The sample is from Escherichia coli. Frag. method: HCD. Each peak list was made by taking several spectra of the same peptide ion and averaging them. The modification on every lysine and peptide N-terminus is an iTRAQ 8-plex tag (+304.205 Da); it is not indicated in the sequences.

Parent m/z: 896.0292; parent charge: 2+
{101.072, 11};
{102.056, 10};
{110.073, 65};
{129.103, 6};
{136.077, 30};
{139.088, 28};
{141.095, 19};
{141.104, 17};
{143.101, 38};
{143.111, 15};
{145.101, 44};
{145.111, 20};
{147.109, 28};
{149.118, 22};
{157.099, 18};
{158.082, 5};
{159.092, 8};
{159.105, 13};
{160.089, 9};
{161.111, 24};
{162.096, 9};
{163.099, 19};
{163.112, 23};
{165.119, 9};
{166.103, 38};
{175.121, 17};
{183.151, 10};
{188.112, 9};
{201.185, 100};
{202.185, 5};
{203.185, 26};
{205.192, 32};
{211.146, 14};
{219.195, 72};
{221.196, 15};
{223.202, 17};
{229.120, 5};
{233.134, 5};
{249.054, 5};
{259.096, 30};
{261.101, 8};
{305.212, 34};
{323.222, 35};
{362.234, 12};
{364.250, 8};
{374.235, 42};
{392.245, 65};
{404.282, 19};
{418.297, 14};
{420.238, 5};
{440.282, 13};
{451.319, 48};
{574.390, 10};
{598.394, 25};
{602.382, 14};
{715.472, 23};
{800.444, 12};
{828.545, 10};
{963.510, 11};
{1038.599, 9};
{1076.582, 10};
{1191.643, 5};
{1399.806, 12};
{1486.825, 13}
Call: SPILLYSDFK (99%)
Modified residues: only the fixed ones
Molecular formula: C71[13C]14H135N17[15N]2O22
Share of listed intensity explained: 23%
Bonds covered: 7 of 9
Protein: Glutamate synthase [NADPH] large chain (gltB, P09831)
Residues: 554-563
Protein's organism: Escherichia coli
Stretches of unproven order: P2-I3, S7-D8
Fragment assignments: 451.319: y1 | 598.394: y2 | 800.444: y4 | 963.510: y5 | 1076.582: y6 | 1399.806: y9 | 392.245: b1 | 602.382: b3 | 715.472: b4 | 828.545: b5 | 364.250: a1 | 574.390: a3 | 136.077: Y immonium | 305.212: intact tag